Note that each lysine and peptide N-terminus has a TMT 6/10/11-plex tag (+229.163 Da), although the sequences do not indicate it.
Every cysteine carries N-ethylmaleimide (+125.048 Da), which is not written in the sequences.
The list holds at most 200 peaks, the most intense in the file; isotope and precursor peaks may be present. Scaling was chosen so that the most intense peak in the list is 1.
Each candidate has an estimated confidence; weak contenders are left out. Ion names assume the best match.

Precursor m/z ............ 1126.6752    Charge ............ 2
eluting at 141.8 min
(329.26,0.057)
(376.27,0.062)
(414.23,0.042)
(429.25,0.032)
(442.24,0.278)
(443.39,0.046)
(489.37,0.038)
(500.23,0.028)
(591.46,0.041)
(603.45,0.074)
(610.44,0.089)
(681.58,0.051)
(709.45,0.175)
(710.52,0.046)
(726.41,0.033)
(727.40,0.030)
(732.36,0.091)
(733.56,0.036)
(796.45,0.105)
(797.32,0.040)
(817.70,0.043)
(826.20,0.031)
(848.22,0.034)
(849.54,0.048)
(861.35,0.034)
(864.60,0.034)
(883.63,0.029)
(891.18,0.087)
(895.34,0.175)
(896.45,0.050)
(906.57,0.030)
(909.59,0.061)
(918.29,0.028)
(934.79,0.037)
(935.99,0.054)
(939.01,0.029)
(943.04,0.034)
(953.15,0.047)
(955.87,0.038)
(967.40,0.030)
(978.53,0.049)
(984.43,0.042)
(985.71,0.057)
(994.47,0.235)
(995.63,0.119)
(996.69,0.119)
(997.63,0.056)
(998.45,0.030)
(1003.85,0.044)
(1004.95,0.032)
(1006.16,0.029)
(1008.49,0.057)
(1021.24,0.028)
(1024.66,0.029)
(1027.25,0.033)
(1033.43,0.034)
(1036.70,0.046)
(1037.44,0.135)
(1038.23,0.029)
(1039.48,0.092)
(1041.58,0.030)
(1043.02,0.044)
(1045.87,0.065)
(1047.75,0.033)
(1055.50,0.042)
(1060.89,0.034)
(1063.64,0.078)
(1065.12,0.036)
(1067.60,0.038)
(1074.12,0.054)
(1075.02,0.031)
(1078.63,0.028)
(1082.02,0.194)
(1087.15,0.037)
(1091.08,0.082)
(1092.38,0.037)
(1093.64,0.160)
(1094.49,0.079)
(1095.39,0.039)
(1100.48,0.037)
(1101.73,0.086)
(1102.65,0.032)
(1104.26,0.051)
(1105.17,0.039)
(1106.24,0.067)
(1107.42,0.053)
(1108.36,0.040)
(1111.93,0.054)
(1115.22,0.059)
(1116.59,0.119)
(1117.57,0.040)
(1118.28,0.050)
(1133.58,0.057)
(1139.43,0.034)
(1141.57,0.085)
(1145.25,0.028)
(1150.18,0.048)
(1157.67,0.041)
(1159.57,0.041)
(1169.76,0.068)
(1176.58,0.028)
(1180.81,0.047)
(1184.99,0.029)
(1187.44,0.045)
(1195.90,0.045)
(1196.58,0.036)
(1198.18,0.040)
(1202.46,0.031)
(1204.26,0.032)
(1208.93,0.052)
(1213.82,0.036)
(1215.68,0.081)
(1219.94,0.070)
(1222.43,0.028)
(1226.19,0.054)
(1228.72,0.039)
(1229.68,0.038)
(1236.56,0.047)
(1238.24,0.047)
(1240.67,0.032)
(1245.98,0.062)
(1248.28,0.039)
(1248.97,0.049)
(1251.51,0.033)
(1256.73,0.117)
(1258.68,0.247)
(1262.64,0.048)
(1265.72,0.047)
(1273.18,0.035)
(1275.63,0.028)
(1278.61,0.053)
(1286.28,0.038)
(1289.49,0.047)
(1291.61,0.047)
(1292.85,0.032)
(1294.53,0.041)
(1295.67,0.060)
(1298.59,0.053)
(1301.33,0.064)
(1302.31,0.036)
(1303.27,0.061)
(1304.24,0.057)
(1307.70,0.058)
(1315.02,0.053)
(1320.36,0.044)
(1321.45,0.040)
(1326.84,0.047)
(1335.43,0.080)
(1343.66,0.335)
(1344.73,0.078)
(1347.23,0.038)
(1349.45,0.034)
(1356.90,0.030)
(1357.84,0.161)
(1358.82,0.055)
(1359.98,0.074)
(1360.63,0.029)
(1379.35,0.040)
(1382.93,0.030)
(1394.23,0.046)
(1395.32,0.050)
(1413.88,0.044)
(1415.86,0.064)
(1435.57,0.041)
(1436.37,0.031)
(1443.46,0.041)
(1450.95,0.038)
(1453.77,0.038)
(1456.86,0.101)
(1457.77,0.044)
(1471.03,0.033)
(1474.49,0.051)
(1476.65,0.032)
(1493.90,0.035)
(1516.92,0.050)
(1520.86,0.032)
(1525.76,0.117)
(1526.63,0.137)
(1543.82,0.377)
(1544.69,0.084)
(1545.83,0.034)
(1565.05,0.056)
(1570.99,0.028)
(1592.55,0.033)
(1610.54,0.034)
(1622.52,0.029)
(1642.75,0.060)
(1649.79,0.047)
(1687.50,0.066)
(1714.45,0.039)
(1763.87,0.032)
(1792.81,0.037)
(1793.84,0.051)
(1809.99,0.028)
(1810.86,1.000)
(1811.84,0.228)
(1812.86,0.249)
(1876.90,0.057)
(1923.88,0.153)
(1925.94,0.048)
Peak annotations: 376.27 y1+ +K | 489.37 y2+ +L | 732.36 y4+ +EN | 895.34 y5+ +Y | 994.47 y6+ +V | 1093.64 y7+ +V | 1256.73 y8+ +Y | 1343.66 y9+ +S | 1456.86 y10+ +I | 1543.82 y11+ +S | 1810.86 y14+ +PAV | 1923.88 y15+ +I | 329.26 b1+ +V | 442.24 b2+ +I | 610.44 b4+ +PA | 709.45 b5+ +V | 796.45 b6+ +S | 909.59 b7+ +I | 996.69 b8+ +S | 1159.57 b9+ +Y | 1258.68 b10+ +V | 1357.84 b11+ +V | 1520.86 b12+ +Y | 1649.79 b13+ +E | 1763.87 b14+ +N | 1876.90 b15+ +L | 1525.76 y11-H2O+ | 978.53 b8-H2O+ | 1141.57 b9-H2O+ | 1240.67 b10-H2O+ | 414.23 a2+ | 443.39 b2+ isotope | 710.52 b5+ isotope | 797.32 b6+ isotope | 896.45 y5+ isotope | 995.63 y6+ isotope | 997.63 b8+ isotope | 1094.49 y7+ isotope | 1344.73 y9+ isotope | 1358.82 b11+ isotope | 1457.77 y10+ isotope | 1544.69 y11+ isotope | 1811.84 y14+ isotope
ID: VIPAVSISYVVYENLK (99%)
Explained intensity: 43%; Bond coverage: 14 of 15; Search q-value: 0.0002; Taxon: Mus musculus; Order taken from the database: P3-A4

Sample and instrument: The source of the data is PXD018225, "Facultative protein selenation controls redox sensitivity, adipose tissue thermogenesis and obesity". The specimen is from Mus musculus. enzyme=trypsin. Acquisition: CID on LTQ Orbitrap Velos. Fragment m/z values are accurate only to about 0.5.